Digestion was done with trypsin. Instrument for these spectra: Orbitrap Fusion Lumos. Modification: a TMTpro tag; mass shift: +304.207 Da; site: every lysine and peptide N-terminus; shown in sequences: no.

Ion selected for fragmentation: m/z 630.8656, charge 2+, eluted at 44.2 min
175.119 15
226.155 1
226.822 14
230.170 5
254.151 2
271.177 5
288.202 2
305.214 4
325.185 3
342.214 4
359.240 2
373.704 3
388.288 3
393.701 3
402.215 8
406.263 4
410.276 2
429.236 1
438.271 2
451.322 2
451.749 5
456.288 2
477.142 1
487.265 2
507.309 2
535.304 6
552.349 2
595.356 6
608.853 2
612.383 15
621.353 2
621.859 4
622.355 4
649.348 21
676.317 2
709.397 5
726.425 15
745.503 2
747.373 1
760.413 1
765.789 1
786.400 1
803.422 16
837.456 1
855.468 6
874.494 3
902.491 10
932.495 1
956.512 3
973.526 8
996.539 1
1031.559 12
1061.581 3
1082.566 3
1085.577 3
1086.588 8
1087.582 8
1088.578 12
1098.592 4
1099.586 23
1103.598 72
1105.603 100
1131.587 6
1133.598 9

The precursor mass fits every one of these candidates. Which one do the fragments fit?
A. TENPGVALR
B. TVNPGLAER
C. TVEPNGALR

A, peptide TENPGVALR.

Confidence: 99%
Matched peaks: {"y1": 175.12, "y2": 288.20, "y3": 359.24, "y6": 612.38, "y7": 726.43, "y8": 855.47, "b1": 406.26, "b2": 535.30, "b3": 649.35, "b5": 803.42, "b6": 902.49, "b7": 973.53, "y2-NH3": 271.18, "y3-NH3": 342.21, "y6-NH3": 595.36, "y7-NH3": 709.40, "y8-H2O": 837.46, "b5-NH3": 786.40, "a2": 507.31, "a3": 621.35, "a6": 874.49, "parent-H2O++": 621.86, "parent-NH3++": 622.36, "int(PGV)": 254.15, "int(PGVA)": 325.19, "int(PGVAL)": 438.27, "tag ion": 305.21}